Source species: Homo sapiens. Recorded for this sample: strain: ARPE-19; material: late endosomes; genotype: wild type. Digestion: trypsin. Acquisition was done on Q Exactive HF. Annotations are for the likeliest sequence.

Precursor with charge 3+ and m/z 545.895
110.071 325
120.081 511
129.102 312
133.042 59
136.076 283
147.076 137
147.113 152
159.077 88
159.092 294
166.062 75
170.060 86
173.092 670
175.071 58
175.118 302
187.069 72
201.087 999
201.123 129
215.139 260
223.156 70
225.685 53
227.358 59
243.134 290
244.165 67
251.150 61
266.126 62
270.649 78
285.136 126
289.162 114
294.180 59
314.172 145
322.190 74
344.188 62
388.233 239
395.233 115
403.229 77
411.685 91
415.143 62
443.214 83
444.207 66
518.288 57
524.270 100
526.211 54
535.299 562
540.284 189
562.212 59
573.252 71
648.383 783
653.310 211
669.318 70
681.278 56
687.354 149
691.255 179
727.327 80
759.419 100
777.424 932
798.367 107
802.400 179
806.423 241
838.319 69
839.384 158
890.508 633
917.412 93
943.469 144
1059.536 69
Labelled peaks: 147.113: y1 +K, 244.165: y2 +P, 669.318: y5 +C[+57.0215]HQ, 798.367: y6 +E, 415.143: b3 +C[+39.9949]DR, 562.212: b4 +F, 691.255: b5 +E, 838.319: b6 +F, 129.102: y1-H2O, 110.071: imm. H, 120.081: imm. F
Best match: C[+39.9949]DRFEFEC[+57.0215]HQPK, 40%